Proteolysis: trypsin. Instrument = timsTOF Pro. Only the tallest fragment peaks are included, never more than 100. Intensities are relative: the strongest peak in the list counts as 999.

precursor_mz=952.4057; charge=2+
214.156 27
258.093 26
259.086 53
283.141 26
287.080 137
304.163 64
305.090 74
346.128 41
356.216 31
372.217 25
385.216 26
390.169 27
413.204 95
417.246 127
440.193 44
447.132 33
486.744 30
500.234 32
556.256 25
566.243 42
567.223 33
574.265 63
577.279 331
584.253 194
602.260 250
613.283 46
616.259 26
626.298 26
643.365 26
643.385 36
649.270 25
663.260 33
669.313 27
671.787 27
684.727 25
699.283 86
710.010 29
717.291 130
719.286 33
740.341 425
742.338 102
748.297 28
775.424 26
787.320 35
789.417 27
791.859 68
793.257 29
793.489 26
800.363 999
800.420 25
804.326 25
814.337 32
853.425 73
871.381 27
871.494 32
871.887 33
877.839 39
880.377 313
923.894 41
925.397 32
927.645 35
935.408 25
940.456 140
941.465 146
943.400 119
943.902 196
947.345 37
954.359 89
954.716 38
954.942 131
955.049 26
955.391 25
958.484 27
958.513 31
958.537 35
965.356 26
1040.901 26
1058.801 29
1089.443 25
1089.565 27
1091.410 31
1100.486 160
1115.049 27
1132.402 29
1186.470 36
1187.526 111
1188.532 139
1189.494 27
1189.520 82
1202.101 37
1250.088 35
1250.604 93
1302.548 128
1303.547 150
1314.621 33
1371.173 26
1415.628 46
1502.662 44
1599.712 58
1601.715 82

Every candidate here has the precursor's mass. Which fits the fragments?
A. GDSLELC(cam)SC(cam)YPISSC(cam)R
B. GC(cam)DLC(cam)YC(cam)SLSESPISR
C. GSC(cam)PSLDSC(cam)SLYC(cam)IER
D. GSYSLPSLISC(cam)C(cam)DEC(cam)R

Choose C, GSC(cam)PSLDSC(cam)SLYC(cam)IER.

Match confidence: 99%
What each peak is:
  800.363 y13²⁺
  740.341 y5
  577.279 y4
  880.377 y14²⁺
  602.260 b6
  943.902 precursor-H2O²⁺ iso1
  584.253 b6-H2O
  1100.486 y8
  1303.547 y10 iso1
  941.465 y7 iso1
  940.456 y7
  1188.532 y9 iso1
  287.080 b3-H2O
  717.291 b7
  1302.548 y10
  417.246 y3
  943.400 precursor-H2O²⁺
  1187.526 y9
  413.204 int PSLD
  699.283 b7-H2O
  305.090 b3
  853.425 y6
  304.163 y2
  574.265 a6
  1599.712 y13
  1415.628 y11
  1502.662 y12
  923.894 y15²⁺
  871.887 y14-H2O²⁺ iso1
  500.234 int PSLDS
  871.381 y14-H2O²⁺
  258.093 int C(cam)P
  804.326 b8